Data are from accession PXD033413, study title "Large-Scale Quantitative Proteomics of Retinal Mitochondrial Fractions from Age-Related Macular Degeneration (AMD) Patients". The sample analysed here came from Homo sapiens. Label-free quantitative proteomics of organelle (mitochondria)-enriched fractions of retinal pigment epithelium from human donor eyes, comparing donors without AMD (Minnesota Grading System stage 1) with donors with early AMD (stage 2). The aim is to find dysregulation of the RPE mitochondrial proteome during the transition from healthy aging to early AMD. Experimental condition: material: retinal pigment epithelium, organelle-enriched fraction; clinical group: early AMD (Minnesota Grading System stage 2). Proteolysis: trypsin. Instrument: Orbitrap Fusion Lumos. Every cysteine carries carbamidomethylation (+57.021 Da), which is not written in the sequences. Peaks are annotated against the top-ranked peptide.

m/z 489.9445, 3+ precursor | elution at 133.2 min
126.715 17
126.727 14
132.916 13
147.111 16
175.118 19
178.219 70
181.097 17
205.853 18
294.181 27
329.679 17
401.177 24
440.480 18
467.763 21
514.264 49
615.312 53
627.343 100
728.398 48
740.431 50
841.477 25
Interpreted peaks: b5 at 627.343 | y5 at 615.312 | b6 at 740.431 | b4 at 514.264 | y6 at 728.398 | y2 at 294.181 | y7 at 841.477 | b3 at 401.177 | y1 at 147.111
Likeliest peptide: REDLLIISSFFK
Match confidence: near certain
Molecular formula: C69H110N16O19; Calculated mass: 1466.8133 Da; Precursor mass error: -1.1 ppm; Share of listed intensity explained: 63%; Cleavages seen: 7 of 11